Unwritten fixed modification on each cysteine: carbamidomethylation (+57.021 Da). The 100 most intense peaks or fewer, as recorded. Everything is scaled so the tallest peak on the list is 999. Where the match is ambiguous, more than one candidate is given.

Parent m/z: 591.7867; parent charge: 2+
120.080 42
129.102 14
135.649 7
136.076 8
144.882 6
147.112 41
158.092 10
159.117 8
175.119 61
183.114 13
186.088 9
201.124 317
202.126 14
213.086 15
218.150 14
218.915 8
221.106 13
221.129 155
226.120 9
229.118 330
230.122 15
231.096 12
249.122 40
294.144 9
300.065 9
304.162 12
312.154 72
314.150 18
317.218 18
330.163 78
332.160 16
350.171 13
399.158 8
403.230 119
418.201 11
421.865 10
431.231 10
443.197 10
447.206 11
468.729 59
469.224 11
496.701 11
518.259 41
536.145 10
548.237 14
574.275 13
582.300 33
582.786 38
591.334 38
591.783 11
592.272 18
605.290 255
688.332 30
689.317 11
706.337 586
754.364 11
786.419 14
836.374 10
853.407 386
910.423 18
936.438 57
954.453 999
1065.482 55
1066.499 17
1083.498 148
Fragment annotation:
mz,ion
120.080,imm F
158.092,y1-NH3
175.119,y1
201.124,a2
202.126,a2 isotope
213.086,int. ET-H2O
221.129,int. TF-CO
229.118,b2
230.122,b2 isotope
231.096,int. ET
249.122,int. TF
294.144,y5-H2O^2
304.162,y2
312.154,b3-H2O
330.163,b3
332.160,int. TFT-H2O
350.171,int. TFT
403.230,y3
418.201,y7-H2O^2
468.729,y8-H2O^2
518.259,y4
582.786,parent-H2O^2
591.783,parent^2
605.290,y5
688.332,y6-H2O
689.317,y6-NH3
706.337,y6
836.374,y7-NH3
853.407,y7
936.438,y8-H2O
954.453,y8
1065.482,y9-H2O
1083.498,y9
Top hit: VETFTSDVER [very strong]
Formula: C50H79N13O20
Precursor mass error: +2.0 ppm
Explained intensity: 90%
Bonds covered: 9 of 9
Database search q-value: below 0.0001
Protein match: Ribosomal RNA-processing protein 8 (LOC113506594, A0A7E5WWL4)
Location: 369-378
Observed mass: 1181.559 Da
Residues the ladder does not order: none

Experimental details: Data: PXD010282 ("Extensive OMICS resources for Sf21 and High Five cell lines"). Organisms in this study: Spodoptera frugiperda and Trichoplusia ni. Recorded for this sample: strain: High Five; material: cells; extract: tryptic peptides, high pH reversed-phase prefractionated; method: MaxQuant Andromeda peak list, HCD FTMS. Proteolysis: trypsin. Fragment peaks have been charge-reduced to 1+ wherever their charge could be determined.